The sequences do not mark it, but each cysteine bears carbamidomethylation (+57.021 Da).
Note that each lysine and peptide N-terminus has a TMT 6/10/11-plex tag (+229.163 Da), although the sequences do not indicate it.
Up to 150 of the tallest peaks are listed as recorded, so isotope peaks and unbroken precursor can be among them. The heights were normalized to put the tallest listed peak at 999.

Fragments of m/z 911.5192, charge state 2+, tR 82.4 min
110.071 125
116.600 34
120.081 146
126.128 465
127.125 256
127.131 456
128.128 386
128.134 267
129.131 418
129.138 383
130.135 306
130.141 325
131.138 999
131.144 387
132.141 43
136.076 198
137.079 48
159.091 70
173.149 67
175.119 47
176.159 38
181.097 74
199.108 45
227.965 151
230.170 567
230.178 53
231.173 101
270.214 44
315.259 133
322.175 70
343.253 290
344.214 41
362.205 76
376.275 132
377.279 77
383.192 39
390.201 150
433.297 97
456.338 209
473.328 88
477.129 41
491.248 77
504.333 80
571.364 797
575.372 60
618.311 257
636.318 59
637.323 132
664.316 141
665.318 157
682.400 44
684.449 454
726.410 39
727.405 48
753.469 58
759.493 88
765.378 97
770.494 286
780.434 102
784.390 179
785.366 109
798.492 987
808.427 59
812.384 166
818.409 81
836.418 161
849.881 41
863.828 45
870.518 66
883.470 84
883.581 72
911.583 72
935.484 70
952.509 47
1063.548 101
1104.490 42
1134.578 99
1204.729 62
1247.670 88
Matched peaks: 376.275 -> y(1) +K | 433.297 -> y(2) +G | 504.333 -> y(3) +A | 575.372 -> y(4) +A | 759.493 -> y(6) +AL | 1204.729 -> y(10) | 390.201 -> b(1) +C | 618.311 -> b(3) +ID | 765.378 -> b(4) +F | 836.418 -> b(5) +A | 935.484 -> b(6) +V | 1063.548 -> b(7) +Q | 1134.578 -> b(8) +A | 1247.670 -> b(9) +L | 870.518 -> y(7)-NH3 | 818.409 -> b(5)-H2O | 362.205 -> a(1) | 808.427 -> a(5) | 120.081 -> Imm-F | 230.170 -> intact tag | 126.128 -> reporter | 127.125 -> reporter | 127.131 -> reporter | 128.128 -> reporter | 128.134 -> reporter | 129.131 -> reporter | 129.138 -> reporter | 130.135 -> reporter | 130.141 -> reporter | 131.138 -> reporter | 131.144 -> reporter | 132.141 -> reporter isotope | 231.173 -> intact tag isotope
Peptide: CIDFAVQALAAGK (secure)
Chemical formula: C76[13C]8H138N18[15N]2O22S | Source protein: RH07106p (Dmel\CG3061, Q9VFP0) | Location: 11-23 | Residues the ladder does not order: I2-D3

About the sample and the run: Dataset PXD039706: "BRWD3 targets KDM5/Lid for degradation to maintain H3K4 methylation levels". The origin of the sample is Drosophila melanogaster. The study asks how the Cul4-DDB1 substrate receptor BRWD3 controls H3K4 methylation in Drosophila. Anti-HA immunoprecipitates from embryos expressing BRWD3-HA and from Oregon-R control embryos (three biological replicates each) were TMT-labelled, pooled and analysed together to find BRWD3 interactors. Conditions of this sample: material: embryos; time: 18-24 h after egg laying; extract: anti-HA immunoprecipitation; mixed conditions: BRWD3-HA IP and Oregon-R control IP, 3 replicates each. Enzyme used for proteolysis: trypsin. Recorded with HCD fragmentation (instrument: Orbitrap Fusion).